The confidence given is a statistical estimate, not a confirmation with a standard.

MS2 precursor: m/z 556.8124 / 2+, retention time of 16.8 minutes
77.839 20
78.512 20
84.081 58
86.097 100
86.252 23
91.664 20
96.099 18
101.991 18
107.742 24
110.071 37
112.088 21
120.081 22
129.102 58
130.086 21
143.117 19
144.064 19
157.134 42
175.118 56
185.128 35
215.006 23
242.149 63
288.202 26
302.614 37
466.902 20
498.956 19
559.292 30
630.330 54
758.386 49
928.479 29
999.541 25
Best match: IAGLQAQQQR [99%]
Mods: none
Monoisotopic mass: 1111.6098 Da
Precursor mass error: +0.4 ppm
Cleavages seen: 6 of 9
Protein: Structural maintenance of chromosomes protein (ASPBRDRAFT_51403, A0A1L9UVQ4)
Matched peaks: [(86.097, "imm. L/I"), (242.149, "b3+"), (175.118, "y1+"), (630.330, "y5+"), (758.386, "y6+"), (157.134, "a2+"), (185.128, "b2+"), (559.292, "y4+"), (112.088, "imm. R-NH3")]

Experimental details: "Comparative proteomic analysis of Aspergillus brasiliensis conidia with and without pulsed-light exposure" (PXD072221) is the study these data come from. Sample species: Aspergillus brasiliensis CBS 101740. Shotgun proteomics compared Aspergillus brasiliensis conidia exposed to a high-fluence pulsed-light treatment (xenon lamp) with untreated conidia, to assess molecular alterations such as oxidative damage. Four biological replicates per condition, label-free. The protease used was trypsin. Acquisition was done on Q Exactive HF.